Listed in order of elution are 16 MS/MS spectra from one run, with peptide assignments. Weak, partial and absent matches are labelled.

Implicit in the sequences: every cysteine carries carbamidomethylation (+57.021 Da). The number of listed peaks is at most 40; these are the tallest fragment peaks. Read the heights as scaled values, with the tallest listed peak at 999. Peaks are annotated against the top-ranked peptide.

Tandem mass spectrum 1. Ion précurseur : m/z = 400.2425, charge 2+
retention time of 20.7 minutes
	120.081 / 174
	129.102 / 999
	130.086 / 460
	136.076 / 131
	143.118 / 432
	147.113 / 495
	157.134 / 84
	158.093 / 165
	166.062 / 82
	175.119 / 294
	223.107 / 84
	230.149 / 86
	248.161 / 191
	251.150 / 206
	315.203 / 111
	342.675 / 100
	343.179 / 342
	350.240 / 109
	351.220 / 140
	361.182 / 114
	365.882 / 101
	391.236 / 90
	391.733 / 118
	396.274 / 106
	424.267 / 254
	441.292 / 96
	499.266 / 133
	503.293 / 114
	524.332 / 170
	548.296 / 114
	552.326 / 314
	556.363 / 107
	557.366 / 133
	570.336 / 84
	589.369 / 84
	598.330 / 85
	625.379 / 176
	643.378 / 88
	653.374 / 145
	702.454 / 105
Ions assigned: y1-18 129.10 | y1 147.11 | y1-17 130.09 | b4-17 424.27 | y6-18 625.38 | b6 653.37 | precursor-17^2+ 391.73 | b4 441.29 | precursor-18^2+ 391.24 | y6 643.38
Assignment: RVGKDPK, 20%; RVGKPDK, 10%
Neutral mass: 798.470 Da

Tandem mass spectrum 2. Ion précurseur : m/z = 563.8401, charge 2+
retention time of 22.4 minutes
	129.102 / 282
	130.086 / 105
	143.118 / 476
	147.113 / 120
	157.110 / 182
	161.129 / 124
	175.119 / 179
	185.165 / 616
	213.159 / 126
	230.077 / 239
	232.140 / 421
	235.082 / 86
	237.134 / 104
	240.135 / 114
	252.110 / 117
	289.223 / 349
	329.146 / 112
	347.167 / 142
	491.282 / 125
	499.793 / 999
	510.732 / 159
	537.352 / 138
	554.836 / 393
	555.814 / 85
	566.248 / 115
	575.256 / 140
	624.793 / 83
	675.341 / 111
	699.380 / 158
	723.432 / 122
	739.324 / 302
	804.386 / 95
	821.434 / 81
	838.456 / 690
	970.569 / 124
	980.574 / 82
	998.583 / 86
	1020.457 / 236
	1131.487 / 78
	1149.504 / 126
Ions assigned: precursor-18^2+ 554.84 | y1-18 129.10 | y8 970.57 | y1 147.11 | y1-17 130.09 | b2-17 237.13 | b8 980.57
Assignment: RPLAIWDKK, 35%
Neutral mass: 1125.666 Da

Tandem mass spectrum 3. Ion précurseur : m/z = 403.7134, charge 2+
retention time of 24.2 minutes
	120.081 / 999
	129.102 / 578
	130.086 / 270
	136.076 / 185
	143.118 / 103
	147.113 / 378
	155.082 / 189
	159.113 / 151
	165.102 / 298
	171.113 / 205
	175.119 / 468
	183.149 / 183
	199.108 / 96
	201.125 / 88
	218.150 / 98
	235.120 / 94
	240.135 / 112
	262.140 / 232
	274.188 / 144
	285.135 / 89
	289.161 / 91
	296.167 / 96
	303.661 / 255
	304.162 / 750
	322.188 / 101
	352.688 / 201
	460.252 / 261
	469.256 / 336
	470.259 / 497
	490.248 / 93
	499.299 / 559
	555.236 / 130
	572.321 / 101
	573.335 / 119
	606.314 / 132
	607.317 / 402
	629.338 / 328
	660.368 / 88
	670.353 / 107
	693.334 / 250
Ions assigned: y1 175.12 | y6-64 629.34 | y6 693.33 | b2 171.11 | b3-18 240.14 | a2 143.12 | y2 289.16
Assignment: LGSM[+15.9949]INR, 70%
Neutral mass: 805.412 Da

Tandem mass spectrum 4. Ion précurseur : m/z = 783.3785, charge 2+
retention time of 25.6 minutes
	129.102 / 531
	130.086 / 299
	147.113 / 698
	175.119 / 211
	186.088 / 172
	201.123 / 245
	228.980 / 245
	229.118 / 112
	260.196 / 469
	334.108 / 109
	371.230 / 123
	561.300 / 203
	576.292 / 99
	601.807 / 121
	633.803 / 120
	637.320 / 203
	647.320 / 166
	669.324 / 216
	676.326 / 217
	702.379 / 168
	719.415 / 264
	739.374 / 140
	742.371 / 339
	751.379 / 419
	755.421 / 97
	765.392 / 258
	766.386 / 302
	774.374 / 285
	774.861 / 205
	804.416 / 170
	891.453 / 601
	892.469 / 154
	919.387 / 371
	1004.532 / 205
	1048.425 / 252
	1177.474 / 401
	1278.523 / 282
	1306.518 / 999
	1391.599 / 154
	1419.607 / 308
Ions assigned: y8 891.45 | precursor-64^2+ 751.38 | precursor-18^2+ 774.37 | a2 201.12 | y6 676.33 | y12^2+ 669.32 | y1 175.12 | y9 1004.53 | precursor-17^2+ 774.86 | y5 561.30 | y12-64^2+ 637.32 | y7 804.42 | y11-64^2+ 601.81 | y11^2+ 633.80 | b2 229.12 | internal-ADM[+15.9949] 334.11 | y10^2+ 576.29
Assignment: EVADM[+15.9949]ISKDEGTVR, 99%
Mods: oxidation on M5
Neutral mass: 1564.742 Da

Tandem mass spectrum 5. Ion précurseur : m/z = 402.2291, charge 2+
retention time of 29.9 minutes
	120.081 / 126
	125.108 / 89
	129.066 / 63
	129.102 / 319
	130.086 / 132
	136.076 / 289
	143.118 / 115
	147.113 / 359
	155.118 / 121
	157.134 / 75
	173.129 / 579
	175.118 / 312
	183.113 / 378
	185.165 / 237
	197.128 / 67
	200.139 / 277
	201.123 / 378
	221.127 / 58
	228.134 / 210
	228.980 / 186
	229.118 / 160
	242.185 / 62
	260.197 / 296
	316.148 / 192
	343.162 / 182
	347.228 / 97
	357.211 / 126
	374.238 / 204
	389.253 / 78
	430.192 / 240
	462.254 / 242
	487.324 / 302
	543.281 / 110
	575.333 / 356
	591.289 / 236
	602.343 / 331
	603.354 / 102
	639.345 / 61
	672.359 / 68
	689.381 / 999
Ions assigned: a2 201.12 | y1 147.11 | y5 575.33 | y1-18 129.10 | y2 260.20 | y4 462.25 | internal-LDS 316.15 | b2 229.12 | y1-17 130.09 | y3 347.23 | y2-18 242.19
Assignment: DLLDSIK, 90%
Mods: none
Neutral mass: 802.444 Da

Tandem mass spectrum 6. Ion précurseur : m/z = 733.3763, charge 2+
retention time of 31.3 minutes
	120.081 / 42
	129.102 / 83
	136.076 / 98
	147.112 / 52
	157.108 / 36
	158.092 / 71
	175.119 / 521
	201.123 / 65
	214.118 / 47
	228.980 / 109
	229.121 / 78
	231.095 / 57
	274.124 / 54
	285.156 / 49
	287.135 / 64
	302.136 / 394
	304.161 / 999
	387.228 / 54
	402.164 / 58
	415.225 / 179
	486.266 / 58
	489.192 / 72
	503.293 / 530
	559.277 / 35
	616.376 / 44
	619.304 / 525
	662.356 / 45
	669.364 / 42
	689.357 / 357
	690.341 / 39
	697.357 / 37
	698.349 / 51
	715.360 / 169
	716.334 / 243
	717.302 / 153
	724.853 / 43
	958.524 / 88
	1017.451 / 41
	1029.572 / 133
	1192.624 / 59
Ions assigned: y12-17^2+ 689.36 | y9 1029.57 | imm Y 136.08 | y8 958.52 | y1-18 129.10 | y10 1192.62 | b3 274.12 | y1 147.11 | y5 616.38 | precursor-17^2+ 724.85
Assignment: AAMYANEVAEIRK, 90%
Mods: none
Neutral mass: 1464.738 Da

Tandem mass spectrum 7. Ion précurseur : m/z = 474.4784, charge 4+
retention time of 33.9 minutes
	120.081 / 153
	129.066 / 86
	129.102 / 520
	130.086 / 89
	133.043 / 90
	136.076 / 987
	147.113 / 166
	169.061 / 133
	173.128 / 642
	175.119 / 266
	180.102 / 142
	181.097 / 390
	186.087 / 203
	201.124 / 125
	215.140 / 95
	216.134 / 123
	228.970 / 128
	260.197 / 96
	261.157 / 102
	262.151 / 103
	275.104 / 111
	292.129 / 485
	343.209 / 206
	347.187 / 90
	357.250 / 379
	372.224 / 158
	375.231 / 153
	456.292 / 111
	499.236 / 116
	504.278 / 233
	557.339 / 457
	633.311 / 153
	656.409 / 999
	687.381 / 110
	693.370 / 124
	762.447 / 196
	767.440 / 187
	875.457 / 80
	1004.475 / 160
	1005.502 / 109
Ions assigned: y1-18 129.10 | y1 147.11 | y4 372.22 | imm F 120.08 | y7 693.37 | b4 499.24 | imm C(cam) 133.04 | y7^2+ 347.19 | y1-17 130.09
Assignment: LM[+15.9949]THLPFCADPSHPAGK, 90%
Mods: oxidation on M2
Neutral mass: 1893.884 Da

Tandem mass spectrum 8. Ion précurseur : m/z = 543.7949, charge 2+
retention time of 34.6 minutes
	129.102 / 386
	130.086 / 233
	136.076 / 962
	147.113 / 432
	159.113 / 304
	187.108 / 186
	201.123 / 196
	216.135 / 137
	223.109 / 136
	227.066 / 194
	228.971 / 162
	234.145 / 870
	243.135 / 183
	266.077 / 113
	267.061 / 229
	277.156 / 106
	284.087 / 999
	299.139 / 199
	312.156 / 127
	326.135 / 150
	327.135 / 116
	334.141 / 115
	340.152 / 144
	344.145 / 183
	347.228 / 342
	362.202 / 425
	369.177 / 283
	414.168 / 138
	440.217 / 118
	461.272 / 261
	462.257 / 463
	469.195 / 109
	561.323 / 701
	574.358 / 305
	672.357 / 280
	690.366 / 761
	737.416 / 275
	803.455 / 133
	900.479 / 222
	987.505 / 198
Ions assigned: no assignments
Assignment: unidentified
Neutral mass: 1085.575 Da

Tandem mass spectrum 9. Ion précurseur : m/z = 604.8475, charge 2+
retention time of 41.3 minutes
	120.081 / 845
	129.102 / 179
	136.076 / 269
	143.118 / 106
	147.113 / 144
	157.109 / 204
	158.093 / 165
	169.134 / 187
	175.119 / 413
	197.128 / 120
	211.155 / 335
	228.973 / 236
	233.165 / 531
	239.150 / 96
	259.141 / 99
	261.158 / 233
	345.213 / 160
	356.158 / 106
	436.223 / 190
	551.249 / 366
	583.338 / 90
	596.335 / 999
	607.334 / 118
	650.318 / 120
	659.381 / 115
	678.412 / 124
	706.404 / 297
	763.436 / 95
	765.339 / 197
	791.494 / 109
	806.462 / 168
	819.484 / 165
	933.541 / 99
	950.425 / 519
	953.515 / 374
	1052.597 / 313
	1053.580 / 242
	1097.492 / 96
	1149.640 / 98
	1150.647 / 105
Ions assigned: precursor-17^2+ 596.34 | imm F 120.08 | y1 175.12 | y8 953.52 | y9 1052.60 | b6 706.40 | y1-18 157.11 | y7 806.46 | b7 819.48 | y1-17 158.09 | a6 678.41 | b5 607.33 | y6 659.38 | a7 791.49 | b8 933.54 | y2-17 259.14 | b2-17 239.15
Assignment: RVFFGVLNTR, 99%
Mods: none
Neutral mass: 1207.680 Da
Probable co-eluting peptide: IFGQDVDGTMK (2+), giving y1 147.11 | b2 261.16 | y4 436.22 | y5 551.25 | y6 650.32 | y9 950.43 | y10 1097.49

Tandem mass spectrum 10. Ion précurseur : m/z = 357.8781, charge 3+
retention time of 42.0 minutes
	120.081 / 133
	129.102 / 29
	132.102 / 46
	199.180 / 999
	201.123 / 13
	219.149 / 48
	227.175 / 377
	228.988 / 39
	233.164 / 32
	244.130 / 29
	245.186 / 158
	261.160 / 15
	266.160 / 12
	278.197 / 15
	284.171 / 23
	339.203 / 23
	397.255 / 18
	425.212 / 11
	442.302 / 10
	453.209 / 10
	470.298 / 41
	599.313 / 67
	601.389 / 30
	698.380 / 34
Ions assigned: imm F 120.08 | y5 599.31 | y6 698.38 | a2 233.16 | y1-18 129.10 | y2 284.17 | y3 397.26 | b2 261.16 | y2-18 266.16
Assignment: FLLVSDIHK, 90%
Mods: none
Neutral mass: 1070.612 Da

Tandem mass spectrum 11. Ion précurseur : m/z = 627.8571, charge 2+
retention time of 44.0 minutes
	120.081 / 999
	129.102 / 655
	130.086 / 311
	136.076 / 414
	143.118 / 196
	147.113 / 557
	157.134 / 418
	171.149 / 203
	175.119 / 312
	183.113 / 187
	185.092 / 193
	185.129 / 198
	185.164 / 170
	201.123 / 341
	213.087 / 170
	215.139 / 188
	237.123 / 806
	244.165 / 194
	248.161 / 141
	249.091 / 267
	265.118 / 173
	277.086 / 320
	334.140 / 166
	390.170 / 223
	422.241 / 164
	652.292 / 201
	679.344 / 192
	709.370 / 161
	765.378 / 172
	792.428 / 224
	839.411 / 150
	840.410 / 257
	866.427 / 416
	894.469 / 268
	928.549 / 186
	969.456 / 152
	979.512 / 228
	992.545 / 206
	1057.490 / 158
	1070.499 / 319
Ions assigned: no assignments
Assignment: no peptide assigned
Neutral mass: 1253.700 Da

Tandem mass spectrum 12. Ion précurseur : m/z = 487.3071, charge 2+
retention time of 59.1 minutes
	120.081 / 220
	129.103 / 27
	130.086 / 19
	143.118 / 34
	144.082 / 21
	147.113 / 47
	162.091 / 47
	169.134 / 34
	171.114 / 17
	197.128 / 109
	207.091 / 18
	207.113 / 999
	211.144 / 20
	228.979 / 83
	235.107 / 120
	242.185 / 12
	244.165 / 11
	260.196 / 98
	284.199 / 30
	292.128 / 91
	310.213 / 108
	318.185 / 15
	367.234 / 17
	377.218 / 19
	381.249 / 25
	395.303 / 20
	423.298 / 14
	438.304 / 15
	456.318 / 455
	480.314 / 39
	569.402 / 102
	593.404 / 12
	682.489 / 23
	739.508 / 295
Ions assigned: a2 207.11 | y4 456.32 | y7 739.51 | imm F 120.08 | b2 235.11 | internal-PV 197.13 | internal-IPV 310.21 | y5 569.40 | y2 260.20 | b3 292.13 | y1 147.11 | internal-PV-28 169.13 | internal-GI-28 143.12 | internal-GII 284.20 | y1-18 129.10 | internal-GIIP 381.25 | y6 682.49 | internal-IP 211.14 | y1-17 130.09 | internal-GI 171.11 | y4-18 438.30 | internal-IIPV 423.30 | y2-18 242.19
Assignment: SFGIIPVIK, 95%
Mods: none
Neutral mass: 972.600 Da

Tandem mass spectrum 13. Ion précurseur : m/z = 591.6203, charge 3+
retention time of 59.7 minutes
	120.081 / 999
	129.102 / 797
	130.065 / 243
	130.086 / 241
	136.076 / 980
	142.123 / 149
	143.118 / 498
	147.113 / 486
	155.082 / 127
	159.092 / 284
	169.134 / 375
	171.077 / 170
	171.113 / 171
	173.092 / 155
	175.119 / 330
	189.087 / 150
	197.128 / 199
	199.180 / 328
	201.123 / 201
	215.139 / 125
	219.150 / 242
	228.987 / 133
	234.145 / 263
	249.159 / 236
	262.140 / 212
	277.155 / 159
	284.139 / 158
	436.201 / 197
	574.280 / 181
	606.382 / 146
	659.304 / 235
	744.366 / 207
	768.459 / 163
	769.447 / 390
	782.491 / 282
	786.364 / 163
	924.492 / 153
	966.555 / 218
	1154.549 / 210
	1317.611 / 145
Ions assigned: imm F 120.08 | imm Y 136.08 | y1-18 129.10 | y1 147.11 | y1-17 130.09 | y10^2+ 659.30 | y2 262.14 | y9 1154.55 | y12^2+ 744.37 | y7 924.49 | y10 1317.61
Assignment: DGLGLYDDYRPVFDK, 90%
Mods: none
Neutral mass: 1771.839 Da

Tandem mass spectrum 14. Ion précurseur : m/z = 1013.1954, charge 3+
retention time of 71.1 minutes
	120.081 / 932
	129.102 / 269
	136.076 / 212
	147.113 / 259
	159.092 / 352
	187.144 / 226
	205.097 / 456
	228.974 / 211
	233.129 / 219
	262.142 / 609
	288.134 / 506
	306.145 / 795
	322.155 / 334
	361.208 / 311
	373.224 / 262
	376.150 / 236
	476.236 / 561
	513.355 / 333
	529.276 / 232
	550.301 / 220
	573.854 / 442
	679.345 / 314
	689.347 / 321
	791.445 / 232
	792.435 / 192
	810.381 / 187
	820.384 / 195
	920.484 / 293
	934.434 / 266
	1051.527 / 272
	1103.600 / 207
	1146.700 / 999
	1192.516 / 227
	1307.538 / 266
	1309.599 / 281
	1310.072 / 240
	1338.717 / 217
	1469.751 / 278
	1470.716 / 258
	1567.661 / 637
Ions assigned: y10 1146.70 | y10^2+ 573.85 | imm W 159.09 | a2 322.16 | y4 513.36 | imm Y 136.08 | y19^2+ 1103.60
Assignment: WYNGPTLEEALDM[+15.9949]LEIPPKPVDKPLR, 60%
Neutral mass: 3036.564 Da

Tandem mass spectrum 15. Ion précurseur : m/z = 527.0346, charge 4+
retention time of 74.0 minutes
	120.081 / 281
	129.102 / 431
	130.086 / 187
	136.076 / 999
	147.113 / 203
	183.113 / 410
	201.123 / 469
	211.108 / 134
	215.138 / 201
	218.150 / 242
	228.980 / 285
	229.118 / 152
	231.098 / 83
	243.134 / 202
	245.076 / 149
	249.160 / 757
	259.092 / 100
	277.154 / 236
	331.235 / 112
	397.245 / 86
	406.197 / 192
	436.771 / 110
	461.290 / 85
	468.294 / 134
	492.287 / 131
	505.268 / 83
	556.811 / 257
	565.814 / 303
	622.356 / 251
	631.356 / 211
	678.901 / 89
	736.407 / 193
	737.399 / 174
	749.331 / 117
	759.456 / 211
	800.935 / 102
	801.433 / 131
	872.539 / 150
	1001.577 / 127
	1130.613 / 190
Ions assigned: imm Y 136.08 | a2 249.16 | y2-17 201.12 | y1-18 129.10 | y9^2+ 565.81 | y9-18^2+ 556.81 | y10^2+ 622.36 | y2 218.15 | b2 277.15 | y6 759.46 | y5 631.36 | y1 147.11 | internal-IE 243.13 | internal-IE-28 215.14 | y12^2+ 736.41 | b3 406.20 | y9 1130.61 | y1-17 130.09 | internal-EV 229.12 | y7 872.54 | internal-ED 245.08 | internal-EV-18 211.11 | y4 468.29 | y13^2+ isotope 801.43 | y8-18^2+ 492.29 | y8 1001.58 | b6 749.33 | y3 331.24 | y7^2+ 436.77 | y13^2+ 800.94 | internal-EE 259.09 | y11^2+ 678.90 | b4 505.27 | internal-EE-28 231.10
Assignment: YIEVEDLIEELKYHLAK, 99%
Mods: none
Neutral mass: 2104.109 Da

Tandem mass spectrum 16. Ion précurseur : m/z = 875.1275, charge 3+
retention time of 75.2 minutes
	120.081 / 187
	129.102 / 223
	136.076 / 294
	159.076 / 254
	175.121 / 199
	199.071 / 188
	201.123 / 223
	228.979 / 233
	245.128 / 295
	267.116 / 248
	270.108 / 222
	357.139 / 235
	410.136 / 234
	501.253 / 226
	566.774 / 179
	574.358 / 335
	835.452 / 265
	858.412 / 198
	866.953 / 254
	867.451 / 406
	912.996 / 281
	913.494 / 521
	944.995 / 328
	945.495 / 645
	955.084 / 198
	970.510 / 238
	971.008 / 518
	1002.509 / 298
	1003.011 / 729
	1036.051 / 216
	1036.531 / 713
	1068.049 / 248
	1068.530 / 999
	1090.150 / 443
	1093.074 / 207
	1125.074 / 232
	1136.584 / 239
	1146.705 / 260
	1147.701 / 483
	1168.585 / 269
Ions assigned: b10^2+ 501.25 | y1-18 129.10 | imm F 120.08 | b11^2+ 566.77
Assignment: APSLGMHIGHMIPFIFTAWLQQK, 60%
Neutral mass: 2622.361 Da

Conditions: The sample: organism: Metallosphaera javensis; material: whole cells; treatment: none (host monoculture). Peptides were produced with trypsin as the protease. Acquisition: HCD on Orbitrap Exploris 480.